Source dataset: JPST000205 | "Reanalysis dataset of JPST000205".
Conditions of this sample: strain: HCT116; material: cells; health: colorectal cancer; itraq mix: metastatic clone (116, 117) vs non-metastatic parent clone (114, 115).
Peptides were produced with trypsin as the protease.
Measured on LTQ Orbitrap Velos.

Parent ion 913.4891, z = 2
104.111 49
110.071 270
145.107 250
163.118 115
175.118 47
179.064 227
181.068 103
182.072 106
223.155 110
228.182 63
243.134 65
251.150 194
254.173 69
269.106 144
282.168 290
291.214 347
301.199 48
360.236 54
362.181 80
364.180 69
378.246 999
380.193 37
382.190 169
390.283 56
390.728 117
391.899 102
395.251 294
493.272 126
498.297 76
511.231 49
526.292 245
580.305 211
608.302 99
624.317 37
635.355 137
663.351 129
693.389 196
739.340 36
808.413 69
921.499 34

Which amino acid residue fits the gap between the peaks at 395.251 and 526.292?
That is a gap of 131.041, so it matches methionine (M) (residue mass 131.040).

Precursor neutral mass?
A neutral mass of 1824.964 Da follows from (m/z − 1.00728) × 2.

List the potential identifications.
#1 (itraq4)-HLMHLELDISDSK(itraq4) (almost certain)

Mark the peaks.
110.071  immonium H
145.107  whole tag
223.155  int HL-28
243.134  int LE
251.150  int HL
254.173  a1
269.106  int MH
282.168  b1
291.214  y1
360.236  y2-18
362.181  int HLE-18
378.246  y2
380.193  int HLE
382.190  int LMH
395.251  b2
493.272  y3
498.297  a3
511.231  int MHLE
526.292  b3
580.305  y4
635.355  a4
663.351  b4
693.389  y5
808.413  y6
921.499  y7

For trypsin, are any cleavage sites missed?
Missed cleavages: none.

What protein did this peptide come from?
NADPH--cytochrome P450 reductase (POR, P16435), residues 299 to 311.

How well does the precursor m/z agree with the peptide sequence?
The calculated value is m/z 913.4897, and the resulting error is -0.6 ppm.

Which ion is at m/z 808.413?
At m/z 808.413: y6, corresponding to the last 6 residues (DISDSK), charge 1+.